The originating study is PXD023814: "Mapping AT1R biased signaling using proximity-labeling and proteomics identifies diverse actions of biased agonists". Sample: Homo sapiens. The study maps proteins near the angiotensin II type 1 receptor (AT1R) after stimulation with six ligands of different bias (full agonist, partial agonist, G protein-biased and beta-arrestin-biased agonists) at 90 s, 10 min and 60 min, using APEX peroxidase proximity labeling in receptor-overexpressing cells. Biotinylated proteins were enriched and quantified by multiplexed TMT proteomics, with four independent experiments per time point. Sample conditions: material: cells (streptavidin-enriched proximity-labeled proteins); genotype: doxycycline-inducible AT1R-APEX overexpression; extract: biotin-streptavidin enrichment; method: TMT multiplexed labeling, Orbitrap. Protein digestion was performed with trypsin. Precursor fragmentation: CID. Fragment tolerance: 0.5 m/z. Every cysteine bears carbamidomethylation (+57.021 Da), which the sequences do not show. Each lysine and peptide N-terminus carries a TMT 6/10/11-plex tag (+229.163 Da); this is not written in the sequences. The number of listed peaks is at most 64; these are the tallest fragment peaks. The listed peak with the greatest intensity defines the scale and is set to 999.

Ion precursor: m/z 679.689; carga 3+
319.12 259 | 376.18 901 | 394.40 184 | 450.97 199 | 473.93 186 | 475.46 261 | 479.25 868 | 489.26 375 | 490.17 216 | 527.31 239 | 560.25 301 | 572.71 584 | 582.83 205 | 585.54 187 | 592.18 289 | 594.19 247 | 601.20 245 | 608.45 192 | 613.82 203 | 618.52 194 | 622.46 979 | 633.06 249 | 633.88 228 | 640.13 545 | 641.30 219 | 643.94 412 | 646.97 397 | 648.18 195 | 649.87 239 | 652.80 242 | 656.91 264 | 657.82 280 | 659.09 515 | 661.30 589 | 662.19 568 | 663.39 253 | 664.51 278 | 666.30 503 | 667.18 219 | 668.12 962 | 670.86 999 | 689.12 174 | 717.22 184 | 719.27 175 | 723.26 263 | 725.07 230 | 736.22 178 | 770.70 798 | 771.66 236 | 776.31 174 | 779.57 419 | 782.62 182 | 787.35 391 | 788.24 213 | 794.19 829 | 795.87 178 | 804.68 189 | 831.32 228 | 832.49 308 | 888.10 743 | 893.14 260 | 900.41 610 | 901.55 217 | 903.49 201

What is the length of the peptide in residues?
Its length is 16 residues.

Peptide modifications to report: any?
The answer is no.

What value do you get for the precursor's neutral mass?
From (m/z − 1.00728) × 3 we get 2036.045 Da.

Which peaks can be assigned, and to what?
y3 at 319.12, b3 at 527.31, b8^2 at 572.71, y5 at 592.18, b9^2 at 622.46, b10-H2O^2 at 670.86, b11^2 at 723.26, b5 at 787.35, b5 isotope at 788.24, y7 at 794.19, b6 at 900.41, b6 isotope at 901.55

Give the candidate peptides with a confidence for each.
PSIIFIDEVDSLCGSR, 0.99

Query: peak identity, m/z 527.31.
The signal at m/z 527.31 corresponds to b3, namely the first 3 residues (PSI), charge 1+.